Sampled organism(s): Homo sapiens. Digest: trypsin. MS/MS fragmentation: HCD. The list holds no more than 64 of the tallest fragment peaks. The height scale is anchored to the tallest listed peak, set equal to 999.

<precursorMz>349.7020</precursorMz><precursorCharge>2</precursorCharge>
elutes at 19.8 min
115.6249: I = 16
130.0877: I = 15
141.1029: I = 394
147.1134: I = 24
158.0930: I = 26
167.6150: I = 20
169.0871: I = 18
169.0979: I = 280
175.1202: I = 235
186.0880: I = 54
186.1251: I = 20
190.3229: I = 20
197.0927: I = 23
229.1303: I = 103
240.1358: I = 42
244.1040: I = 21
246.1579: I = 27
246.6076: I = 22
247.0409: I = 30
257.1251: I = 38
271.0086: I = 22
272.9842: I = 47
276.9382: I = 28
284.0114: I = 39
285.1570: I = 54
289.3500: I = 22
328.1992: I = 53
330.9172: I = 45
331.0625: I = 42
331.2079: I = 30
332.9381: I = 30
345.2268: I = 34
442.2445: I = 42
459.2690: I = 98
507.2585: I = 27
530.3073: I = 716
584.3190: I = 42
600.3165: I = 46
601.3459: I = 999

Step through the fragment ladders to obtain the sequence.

The neutral mass of the precursor (m/z 349.7020, 2+) is 697.389 Da.

y ladder as read from the C-terminus, with water plus a proton (19.018) as the base:
y1 175.1202: +156.1024 = R
y2 246.1579: +71.0377 = A
y3 345.2268: +99.0689 = V
y4 459.2690: +114.0422 = N
y5 530.3073: +71.0383 = A
y6 601.3459: +71.0386 = A
MH+ exceeds the last y ion by 97.05, corresponding to P

b-ion series, N-terminus onward, starting at 1.007 (a proton):
b2 169.0979: +168.0906 = a gap consistent with A + P
b3 240.1358: +71.0379 = A

The peptide comes out as PAANVAR, calculated mass 697.387 Da.

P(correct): 99%
Explained peaks: [(601.3459, "y6"), (530.3073, "y5"), (141.1029, "a2"), (169.0979, "b2"), (175.1202, "y1"), (229.1303, "y2-17"), (459.2690, "y4"), (186.0880, "internal AN"), (285.1570, "internal ANV"), (328.1992, "y3-17"), (442.2445, "y4-17"), (584.3190, "y6-17"), (240.1358, "b3"), (257.1251, "internal AAN"), (345.2268, "y3"), (246.1579, "y2"), (507.2585, "b6-17"), (158.0930, "y1-17")]